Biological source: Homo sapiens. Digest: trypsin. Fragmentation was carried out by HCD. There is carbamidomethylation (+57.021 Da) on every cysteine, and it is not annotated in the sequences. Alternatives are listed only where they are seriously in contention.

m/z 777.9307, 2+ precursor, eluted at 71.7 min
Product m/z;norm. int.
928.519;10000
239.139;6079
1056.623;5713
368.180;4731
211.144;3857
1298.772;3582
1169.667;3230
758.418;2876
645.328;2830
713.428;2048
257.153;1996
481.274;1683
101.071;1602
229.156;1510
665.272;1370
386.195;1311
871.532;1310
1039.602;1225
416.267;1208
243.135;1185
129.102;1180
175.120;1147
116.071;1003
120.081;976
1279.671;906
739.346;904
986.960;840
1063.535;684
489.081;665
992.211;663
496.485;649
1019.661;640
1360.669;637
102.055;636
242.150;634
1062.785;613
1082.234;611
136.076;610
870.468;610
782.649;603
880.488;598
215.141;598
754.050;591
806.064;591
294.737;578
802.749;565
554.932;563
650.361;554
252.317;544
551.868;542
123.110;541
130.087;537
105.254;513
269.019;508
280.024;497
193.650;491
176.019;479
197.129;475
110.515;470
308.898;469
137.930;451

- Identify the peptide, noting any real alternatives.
  [Acetyl]-TLELQGLINDLQR
P(correct): 0.99

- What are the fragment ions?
  175.12 -> y1; 416.27 -> y3; 645.33 -> y5; 758.42 -> y6; 928.52 -> y8; 1169.67 -> y10; 257.15 -> b2; 386.20 -> b3; 239.14 -> b2-18; 368.18 -> b3-18; 481.27 -> b4-18; 116.07 -> a1; 229.16 -> a2; 215.14 -> internal LE-28; 242.15 -> internal LQ; 243.14 -> internal LE; 101.07 -> imm Q; 102.06 -> imm E

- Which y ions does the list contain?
  y1, y3, y5, y6, y8 and y10.

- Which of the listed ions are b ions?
  b2 and b3.

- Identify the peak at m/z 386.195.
  At m/z 386.195 the ion is b3, which denotes the first 3 residues (TLE), charge 1+.

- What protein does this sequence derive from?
  Desmoplakin (DSP, P15924), residues 1763 to 1775.